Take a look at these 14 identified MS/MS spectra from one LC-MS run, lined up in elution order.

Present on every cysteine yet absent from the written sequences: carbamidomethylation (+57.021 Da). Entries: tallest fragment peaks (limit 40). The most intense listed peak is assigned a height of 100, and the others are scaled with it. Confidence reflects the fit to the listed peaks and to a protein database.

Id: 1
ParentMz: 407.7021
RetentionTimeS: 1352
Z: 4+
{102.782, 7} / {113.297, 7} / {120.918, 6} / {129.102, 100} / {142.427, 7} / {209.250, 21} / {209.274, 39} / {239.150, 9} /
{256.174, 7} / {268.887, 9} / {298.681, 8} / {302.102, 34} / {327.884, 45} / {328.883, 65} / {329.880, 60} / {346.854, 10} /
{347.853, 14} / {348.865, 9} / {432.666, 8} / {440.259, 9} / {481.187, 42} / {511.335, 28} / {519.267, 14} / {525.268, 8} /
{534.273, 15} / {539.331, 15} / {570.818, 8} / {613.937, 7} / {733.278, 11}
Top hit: VRPSVKPMCEHCK [99%]
Elemental formula: C67H114N22O19S3
Peaks accounted for: y5 733.278; y6 2+ 432.666; y7 2+ 481.187; b2 256.174; b4 440.259; b5 539.331; y1-H2O 129.102; b2-NH3 239.150; b9-H2O 2+ 519.267; a5 511.335

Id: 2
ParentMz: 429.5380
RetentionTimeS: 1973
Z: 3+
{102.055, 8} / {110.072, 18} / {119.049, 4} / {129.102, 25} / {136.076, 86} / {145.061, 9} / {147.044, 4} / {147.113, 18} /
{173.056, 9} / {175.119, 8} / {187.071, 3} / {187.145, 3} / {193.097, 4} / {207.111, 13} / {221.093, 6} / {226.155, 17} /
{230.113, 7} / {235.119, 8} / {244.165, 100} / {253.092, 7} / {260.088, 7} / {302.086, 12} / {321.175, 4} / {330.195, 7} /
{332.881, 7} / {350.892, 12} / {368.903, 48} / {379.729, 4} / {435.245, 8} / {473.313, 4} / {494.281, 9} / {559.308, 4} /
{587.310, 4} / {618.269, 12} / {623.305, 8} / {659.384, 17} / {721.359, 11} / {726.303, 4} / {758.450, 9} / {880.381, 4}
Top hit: YGPHTLSGDDPK [90%]
Elemental formula: C56H83N15O20
Peaks accounted for: y1 147.113; y2 244.165; y6 618.269; b2 221.093; y1-H2O 129.102; y2-H2O 226.155; a2 193.097; internal-SG 145.061; internal-GD 173.056; internal-PH 235.119; internal-SGD 260.088; imm(H) 110.072; imm(Y) 136.076

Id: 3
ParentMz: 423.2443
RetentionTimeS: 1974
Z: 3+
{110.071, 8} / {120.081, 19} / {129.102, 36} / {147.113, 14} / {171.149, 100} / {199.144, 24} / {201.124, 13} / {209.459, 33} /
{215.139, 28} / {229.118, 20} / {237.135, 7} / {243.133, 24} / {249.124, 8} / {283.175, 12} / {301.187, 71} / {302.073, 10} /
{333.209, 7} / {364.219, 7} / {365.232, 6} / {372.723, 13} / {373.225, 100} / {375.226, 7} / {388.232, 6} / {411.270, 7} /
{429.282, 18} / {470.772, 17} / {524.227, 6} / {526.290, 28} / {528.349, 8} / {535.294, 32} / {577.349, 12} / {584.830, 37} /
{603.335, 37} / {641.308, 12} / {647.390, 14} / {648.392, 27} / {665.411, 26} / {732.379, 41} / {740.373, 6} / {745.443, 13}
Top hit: VVEFQHVKPGK [99%]
Elemental formula: C59H94N16O15
Peaks accounted for: y1 147.113; y3 301.187; y4 429.282; y5 528.349; y6 665.411; y6 2+ 333.209; y8 2+ 470.772; y9 2+ 535.294; y10 2+ 584.830; b2 199.144; b6 740.373; y1-H2O 129.102; y3-H2O 283.175; y4-H2O 411.270; y9-H2O 2+ 526.290; a2 171.149; internal-VE-CO 201.124; internal-VE 229.118; internal-HV 237.135; internal-HVK 365.232; imm(H) 110.071; imm(F) 120.081

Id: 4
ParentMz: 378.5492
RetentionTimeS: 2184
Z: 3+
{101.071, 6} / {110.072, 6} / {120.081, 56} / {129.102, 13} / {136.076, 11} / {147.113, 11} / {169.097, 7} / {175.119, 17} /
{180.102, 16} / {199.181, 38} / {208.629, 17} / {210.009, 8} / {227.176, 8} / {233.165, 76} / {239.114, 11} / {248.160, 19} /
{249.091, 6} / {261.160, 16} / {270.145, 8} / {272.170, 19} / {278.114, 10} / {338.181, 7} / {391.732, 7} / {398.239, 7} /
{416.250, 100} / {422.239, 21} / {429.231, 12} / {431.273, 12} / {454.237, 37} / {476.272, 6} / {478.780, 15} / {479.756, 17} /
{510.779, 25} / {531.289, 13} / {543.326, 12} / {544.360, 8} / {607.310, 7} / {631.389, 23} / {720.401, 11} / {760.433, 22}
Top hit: LLM(ox)ESLQKR [99%]
Elemental formula: C48H88N14O15S
From protein: Aspartyl/glutamyl-tRNA(Asn/Gln) amidotransferase subunit B (gatB, A0A3Q8CX12)
Peaks accounted for: y1 175.119; y3 431.273; y4 544.360; y5 631.389; y6 760.433; y7 2+ 454.237; y8 2+ 510.779; b2 227.176; y7-CH4SO 2+ 422.239; y8-CH4SO 2+ 478.780; a2 199.181; imm(Q) 101.071

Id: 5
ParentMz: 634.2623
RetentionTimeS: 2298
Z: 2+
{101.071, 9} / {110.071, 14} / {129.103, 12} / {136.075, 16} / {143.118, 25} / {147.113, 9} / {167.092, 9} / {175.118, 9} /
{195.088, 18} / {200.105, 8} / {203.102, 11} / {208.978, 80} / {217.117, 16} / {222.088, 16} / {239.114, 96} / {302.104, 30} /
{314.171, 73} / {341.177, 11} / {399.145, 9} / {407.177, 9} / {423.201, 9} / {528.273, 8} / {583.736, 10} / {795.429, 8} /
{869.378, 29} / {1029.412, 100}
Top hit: THCSFEMAER [90%]
Elemental formula: C51H78N16O18S2
Peaks accounted for: y1 175.118; y7 869.378; y8 1029.412; y9 2+ 583.736; b2 239.114; b3 399.145; imm(H) 110.071

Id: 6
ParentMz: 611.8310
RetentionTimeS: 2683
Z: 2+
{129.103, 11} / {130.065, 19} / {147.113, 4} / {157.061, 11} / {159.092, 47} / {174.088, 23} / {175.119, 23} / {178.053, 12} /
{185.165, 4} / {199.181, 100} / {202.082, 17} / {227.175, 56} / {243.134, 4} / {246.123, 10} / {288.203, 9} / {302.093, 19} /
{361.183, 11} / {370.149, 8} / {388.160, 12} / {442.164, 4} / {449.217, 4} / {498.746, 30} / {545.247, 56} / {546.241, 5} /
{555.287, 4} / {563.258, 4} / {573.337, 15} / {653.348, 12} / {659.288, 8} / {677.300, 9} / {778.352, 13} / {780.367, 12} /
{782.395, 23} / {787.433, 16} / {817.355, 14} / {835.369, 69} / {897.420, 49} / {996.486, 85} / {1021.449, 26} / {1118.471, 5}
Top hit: LIVDENNHLR [99%]
Elemental formula: C52H87N17O17
From protein: Leucine--tRNA ligase (leuS, A0A3Q8C9T9)
Peaks accounted for: y1 175.119; y2 288.203; y5 653.348; y6 782.395; y7 897.420; y7 2+ 449.217; y8 996.486; y8 2+ 498.746; y9 2+ 555.287; b2 227.175; a2 199.181

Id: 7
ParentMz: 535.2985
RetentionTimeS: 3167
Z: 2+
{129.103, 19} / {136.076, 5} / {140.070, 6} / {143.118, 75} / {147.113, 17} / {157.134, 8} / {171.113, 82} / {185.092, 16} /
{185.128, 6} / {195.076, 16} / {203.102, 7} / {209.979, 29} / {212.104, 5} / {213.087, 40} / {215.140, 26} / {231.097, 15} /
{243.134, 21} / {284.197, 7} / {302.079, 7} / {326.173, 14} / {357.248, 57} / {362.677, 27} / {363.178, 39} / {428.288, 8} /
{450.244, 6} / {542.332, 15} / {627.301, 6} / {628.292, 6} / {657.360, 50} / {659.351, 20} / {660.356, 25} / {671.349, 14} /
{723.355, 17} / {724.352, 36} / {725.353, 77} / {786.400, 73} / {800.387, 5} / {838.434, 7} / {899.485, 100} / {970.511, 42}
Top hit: VALEDNAPLK [99%]
Elemental formula: C47H80N12O16
From protein: Sucrose-6-phosphate hydrolase (BSQ49_00770, A0A3S6QLT4)
Peaks accounted for: y1 147.113; y3 357.248; y4 428.288; y5 542.332; y6 657.360; y7 786.400; y8 899.485; y8 2+ 450.244; y9 970.511; b2 171.113; b3 284.197; y1-H2O 129.103; a2 143.118; internal-AL-CO 157.134; internal-AL 185.128; internal-LE-CO 215.140; internal-LE 243.134

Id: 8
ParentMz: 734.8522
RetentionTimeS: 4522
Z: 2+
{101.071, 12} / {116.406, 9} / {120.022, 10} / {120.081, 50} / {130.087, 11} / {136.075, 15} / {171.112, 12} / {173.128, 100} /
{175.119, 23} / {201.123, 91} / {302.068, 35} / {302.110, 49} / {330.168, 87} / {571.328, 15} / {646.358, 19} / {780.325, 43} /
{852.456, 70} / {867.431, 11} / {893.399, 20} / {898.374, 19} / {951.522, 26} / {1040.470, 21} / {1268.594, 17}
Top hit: TVEVFLNDEQM(ox)K [90%]
Elemental formula: C63H101N15O23S
Peaks accounted for: y6 780.325; y7 893.399; y8 1040.470; y10 1268.594; b2 201.123; b3 330.168; y1-NH3 130.087; a2 173.128; imm(Q) 101.071; imm(F) 120.081

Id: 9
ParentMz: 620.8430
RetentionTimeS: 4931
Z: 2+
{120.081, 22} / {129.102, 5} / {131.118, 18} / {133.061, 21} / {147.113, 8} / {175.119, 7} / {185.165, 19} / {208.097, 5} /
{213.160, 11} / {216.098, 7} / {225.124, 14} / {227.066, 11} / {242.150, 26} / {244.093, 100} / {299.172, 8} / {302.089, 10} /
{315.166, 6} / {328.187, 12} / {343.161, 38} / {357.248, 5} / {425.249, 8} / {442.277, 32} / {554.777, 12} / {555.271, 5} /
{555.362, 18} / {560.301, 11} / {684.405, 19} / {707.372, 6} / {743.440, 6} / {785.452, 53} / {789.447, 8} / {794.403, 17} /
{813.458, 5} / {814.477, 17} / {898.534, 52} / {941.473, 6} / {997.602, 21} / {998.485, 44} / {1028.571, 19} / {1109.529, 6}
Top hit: DQVLTEIPLGR [90%]
Elemental formula: C54H93N15O18
From protein: 3-oxoacyl-[acyl-carrier-protein] reductase (BSQ49_03610, A0A3Q8CLK0)
Peaks accounted for: y1 175.119; y4 442.277; y5 555.362; y6 684.405; y7 785.452; y8 898.534; y9 997.602; b2 244.093; b3 343.161; y4-NH3 425.249; b2-NH3 227.066; a2 216.098; a3 315.166; internal-VL-CO 185.165; internal-VL 213.160
Apparently also in the isolation window: IQGFSFGNIEK, charge 2, m/z 620.32; its peaks: y1 147.113; b2 242.150; b3 299.172; y5 560.301; y6 707.372; y7 794.403; y8 941.473

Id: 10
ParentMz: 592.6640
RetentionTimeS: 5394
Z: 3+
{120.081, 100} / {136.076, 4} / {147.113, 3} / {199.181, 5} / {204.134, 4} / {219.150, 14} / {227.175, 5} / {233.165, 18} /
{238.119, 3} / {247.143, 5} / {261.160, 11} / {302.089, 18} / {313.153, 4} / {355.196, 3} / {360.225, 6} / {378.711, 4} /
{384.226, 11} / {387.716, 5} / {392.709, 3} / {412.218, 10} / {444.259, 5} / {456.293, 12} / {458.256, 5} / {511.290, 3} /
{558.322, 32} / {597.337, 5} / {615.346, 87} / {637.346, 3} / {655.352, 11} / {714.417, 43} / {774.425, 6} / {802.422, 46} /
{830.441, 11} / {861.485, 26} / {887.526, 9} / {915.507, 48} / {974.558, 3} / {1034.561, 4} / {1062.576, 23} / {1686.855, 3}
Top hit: SGRPIGSFLFVGPTGVGK [99%]
Elemental formula: C82H130N22O22
Peaks accounted for: y1 147.113; y2 204.134; y4 360.225; y6 558.322; y7 615.346; y8 714.417; y9 861.485; b7 655.352; b8 802.422; b9 915.507; b9 2+ 458.256; b10 1062.576; y7-H2O 597.337; b7-H2O 637.346; b8-H2O 2+ 392.709; a8 774.425; internal-FV-CO 219.150; internal-FL-CO 233.165; internal-FV 247.143; internal-FL 261.160; internal-GPTG 313.153; internal-PIGS 355.196; internal-PTGVG 412.218; imm(F) 120.081

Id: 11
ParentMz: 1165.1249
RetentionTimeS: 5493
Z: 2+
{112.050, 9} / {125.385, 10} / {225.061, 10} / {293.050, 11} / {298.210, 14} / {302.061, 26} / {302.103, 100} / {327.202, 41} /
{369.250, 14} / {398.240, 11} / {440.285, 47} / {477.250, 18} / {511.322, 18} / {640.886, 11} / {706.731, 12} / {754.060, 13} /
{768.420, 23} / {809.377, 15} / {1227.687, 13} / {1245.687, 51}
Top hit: AILAAAQETNTPILIQTSM(ox)GAAK [90%]
Elemental formula: C100H173N27O34S
From protein: Fructose-1,6-bisphosphate aldolase, class II (BSQ49_08535, A0A3Q8CKL4)
Peaks accounted for: y8 809.377; y12 1245.687; b3 298.210; b4 369.250; b5 440.285; b6 511.322; b8 768.420; y12-H2O 1227.687; internal-LAAA 327.202

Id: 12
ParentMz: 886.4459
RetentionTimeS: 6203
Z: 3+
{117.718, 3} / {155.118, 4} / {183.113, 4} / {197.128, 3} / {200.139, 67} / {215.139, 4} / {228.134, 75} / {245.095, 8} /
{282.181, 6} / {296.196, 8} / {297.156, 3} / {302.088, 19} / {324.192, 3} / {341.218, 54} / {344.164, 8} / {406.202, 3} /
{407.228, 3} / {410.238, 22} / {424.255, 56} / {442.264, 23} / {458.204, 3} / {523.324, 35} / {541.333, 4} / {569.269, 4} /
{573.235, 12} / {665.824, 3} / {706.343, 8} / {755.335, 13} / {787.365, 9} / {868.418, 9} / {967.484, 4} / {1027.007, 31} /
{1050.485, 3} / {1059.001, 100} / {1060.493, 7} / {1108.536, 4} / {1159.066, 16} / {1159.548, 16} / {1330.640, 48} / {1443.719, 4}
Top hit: NLITVPM(ox)VNDTLPHEVLGEYSGSR [90%]
Elemental formula: C115H185N31O39S
From protein: Small ribosomal subunit protein uS5 (rpsE, A0A3Q8CWZ7)
Peaks accounted for: y4 406.202; y5 569.269; y7 755.335; y8 868.418; y9 967.484; y12 1330.640; y12 2+ 665.824; y13 1443.719; y19 2+ 1059.001; y20 2+ 1108.536; y21 2+ 1159.066; b2 228.134; b3 341.218; b4 442.264; b5 541.333; y19-CH4SO 2+ 1027.007; y19-NH3 2+ 1050.485; b3-NH3 324.192; b4-H2O 424.255; b5-H2O 523.324; a2 200.139; internal-VP 197.128; internal-IT 215.139; internal-PM(ox) 245.095; internal-VPM(ox) 344.164; internal-PM(ox)VN 458.204; internal-PM(ox)VND 573.235

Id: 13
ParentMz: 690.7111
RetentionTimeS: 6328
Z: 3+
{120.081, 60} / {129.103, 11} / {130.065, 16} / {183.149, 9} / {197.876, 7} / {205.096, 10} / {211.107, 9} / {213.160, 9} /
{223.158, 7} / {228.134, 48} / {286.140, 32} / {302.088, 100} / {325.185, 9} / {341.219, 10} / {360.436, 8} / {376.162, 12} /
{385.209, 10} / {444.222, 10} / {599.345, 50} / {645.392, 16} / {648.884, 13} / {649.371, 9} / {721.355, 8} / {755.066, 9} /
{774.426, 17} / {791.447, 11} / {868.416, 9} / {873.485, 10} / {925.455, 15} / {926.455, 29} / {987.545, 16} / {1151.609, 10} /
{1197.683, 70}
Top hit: FGGNLDGLVPLNVEAALKDK [90%]
Elemental formula: C93H152N24O29
From protein: Phosphopantetheine adenylyltransferase (coaD, A0A3Q8C9T2)
Peaks accounted for: y6 645.392; y9 987.545; y11 1197.683; y11 2+ 599.345; y12 2+ 648.884; y15 2+ 791.447; b2 205.096; b4 376.162; y1-H2O 129.103; internal-LV 213.160; internal-NL 228.134; internal-LDG 286.140; internal-PLN 325.185; internal-DGLV 385.209; imm(F) 120.081

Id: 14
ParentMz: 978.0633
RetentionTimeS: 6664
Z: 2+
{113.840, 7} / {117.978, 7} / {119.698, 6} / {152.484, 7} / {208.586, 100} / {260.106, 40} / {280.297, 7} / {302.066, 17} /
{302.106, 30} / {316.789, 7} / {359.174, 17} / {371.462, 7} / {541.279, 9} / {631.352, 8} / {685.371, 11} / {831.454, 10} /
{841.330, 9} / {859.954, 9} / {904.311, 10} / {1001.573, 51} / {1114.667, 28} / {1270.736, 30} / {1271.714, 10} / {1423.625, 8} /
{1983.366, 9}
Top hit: MQVVNIGVLGLGTVGSGVVR [90%]
Elemental formula: C85H151N25O25S
From protein: Homoserine dehydrogenase (BSQ49_00345, A0A3Q8CRX6)
Peaks accounted for: y11 1001.573; y12 1114.667; y14 1270.736; b2 260.106; b3 359.174; b6 685.371

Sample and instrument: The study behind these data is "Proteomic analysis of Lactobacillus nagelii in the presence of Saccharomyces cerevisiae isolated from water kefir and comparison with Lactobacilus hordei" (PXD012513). Cultures TCA-precipitated, acetone washed, urea lysis with glass-bead disruption, DTT reduction, chloroacetamide alkylation, trypsin digestion, C18 desalting; nanoLC C18 120 min gradient on Q Exactive HF, data-dependent HCD, label-free. The protease here was trypsin. Instrument: Q Exactive HF; fragmentation: HCD.